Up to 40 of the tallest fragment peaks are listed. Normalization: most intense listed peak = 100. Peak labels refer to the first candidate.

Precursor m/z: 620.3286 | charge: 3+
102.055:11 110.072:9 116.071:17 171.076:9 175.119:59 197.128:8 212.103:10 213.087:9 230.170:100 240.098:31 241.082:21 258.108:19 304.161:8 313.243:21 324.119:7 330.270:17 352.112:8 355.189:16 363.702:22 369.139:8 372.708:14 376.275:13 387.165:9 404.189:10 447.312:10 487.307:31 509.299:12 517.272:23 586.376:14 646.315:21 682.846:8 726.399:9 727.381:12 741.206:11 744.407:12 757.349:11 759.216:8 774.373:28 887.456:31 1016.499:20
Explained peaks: y1 +R (175.12); y3 +ND (404.19); y4 +L (517.27); y5 +E (646.32); y6 +Q (774.37); y7 +L (887.46); y8 +E (1016.50); b4 (744.41); b4^2 (372.71); y3-NH3 (387.17); y6-NH3 (757.35); b4-H2O (726.40); b4-NH3 (727.38); b4-H2O^2 (363.70); immonium E (102.06); intact tag (230.17)
Rank 1: [TMT6plex]-TNEK[Acetyl]VELQELNDR
ID confidence: 0.70
Could also be: anything else (confidence 0.30)

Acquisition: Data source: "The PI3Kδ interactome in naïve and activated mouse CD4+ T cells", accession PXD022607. The biological source of the sample is Mus musculus. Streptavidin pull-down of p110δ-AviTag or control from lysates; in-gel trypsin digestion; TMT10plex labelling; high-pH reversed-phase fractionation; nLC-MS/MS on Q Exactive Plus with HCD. Enzyme: trypsin. Fragmentation was carried out by HCD, with Q Exactive Plus as the instrument.